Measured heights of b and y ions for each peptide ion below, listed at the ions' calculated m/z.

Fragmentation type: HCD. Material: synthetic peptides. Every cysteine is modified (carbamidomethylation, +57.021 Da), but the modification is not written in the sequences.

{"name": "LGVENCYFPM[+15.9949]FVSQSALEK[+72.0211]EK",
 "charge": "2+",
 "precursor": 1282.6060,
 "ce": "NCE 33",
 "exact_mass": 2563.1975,
 "mz_values": [147.113, 171.113, 270.181, 399.224, 476.271, 513.267, 605.314, 718.398, 789.435, 876.467, 1091.558, 1190.626, 1581.783],
 "intensity_values": [41.6, 29.4, 36.2, 24.6, 80.3, 57.2, 68.7, 32.4, 57.6, 55.6, 100.0, 50.6, 45.4],
 "label": ["y1", "b2", "b3", "b4", "y3", "b5", "y4", "y5", "y6", "y7", "y9", "y10", "y13"]}

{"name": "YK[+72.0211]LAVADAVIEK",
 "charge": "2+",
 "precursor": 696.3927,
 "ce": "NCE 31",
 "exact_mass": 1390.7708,
 "mz_values": [147.113, 276.155, 364.187, 389.239, 422.742, 477.271, 488.308, 502.277, 559.345, 647.376, 674.372, 745.409, 844.477, 915.515, 1003.546, 1028.599, 1116.630],
 "intensity_values": [50.0, 27.8, 100.0, 10.6, 2.5, 36.4, 1.4, 2.2, 25.5, 6.0, 12.8, 32.8, 22.8, 91.9, 1.7, 39.4, 0.9],
 "label": ["y1", "y2", "b2", "y3", "y8^2", "b3", "y4", "b9^2", "y5", "b5", "y6", "y7", "y8", "y9", "b9", "y10", "b10"]}

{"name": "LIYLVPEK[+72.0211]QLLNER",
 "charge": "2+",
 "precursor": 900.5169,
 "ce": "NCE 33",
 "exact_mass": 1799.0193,
 "mz_values": [175.119, 227.175, 304.162, 390.239, 418.204, 503.323, 531.289, 599.825, 602.391, 644.373, 649.359, 772.431, 1101.590, 1198.643, 1297.711, 1410.795, 1573.858],
 "intensity_values": [14.8, 14.0, 0.9, 29.7, 1.4, 6.2, 2.5, 7.5, 0.8, 1.5, 1.4, 2.0, 2.5, 100.0, 12.4, 4.6, 3.7],
 "label": ["y1", "b2", "y2", "b3", "y3", "b4", "y4", "y9^2", "b5", "y5", "y10^2", "y6", "y8", "y9", "y10", "y11", "y12"]}

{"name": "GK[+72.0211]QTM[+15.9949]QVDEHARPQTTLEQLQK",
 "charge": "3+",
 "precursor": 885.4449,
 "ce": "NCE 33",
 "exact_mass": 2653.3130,
 "mz_values": [147.113, 258.145, 275.171, 386.203, 487.251, 516.314, 706.896, 839.947, 897.461, 946.995, 1011.024, 1070.010, 1084.542, 1135.066, 1185.647, 1190.582, 1199.095],
 "intensity_values": [21.0, 100.0, 29.3, 21.4, 13.2, 14.9, 10.3, 32.4, 34.9, 25.6, 15.0, 11.3, 15.8, 21.5, 13.2, 12.4, 10.8],
 "label": ["y1", "b2", "y2", "b3", "b4", "y4", "y12^2", "y14^2", "y15^2", "y16^2", "y17^2", "b18^2", "y18^2", "y19^2", "y10", "b20^2", "y20^2"]}

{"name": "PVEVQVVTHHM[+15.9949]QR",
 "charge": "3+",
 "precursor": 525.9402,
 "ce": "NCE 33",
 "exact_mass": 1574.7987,
 "mz_values": [175.119, 197.128, 326.171, 576.291, 690.346],
 "intensity_values": [32.9, 100.0, 42.5, 50.3, 68.1],
 "label": ["y1", "b2", "b3", "y9^2", "y11^2"]}

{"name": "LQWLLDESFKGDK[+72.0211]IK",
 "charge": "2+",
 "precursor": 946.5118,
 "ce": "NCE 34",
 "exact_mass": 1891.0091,
 "mz_values": [147.113, 242.150, 428.229, 460.313, 541.313, 632.361, 760.456, 1238.626, 1351.710],
 "intensity_values": [34.6, 100.0, 23.2, 24.6, 16.1, 21.8, 17.5, 36.2, 37.7],
 "label": ["y1", "b2", "b3", "y3", "b4", "y5", "y6", "y10", "y11"]}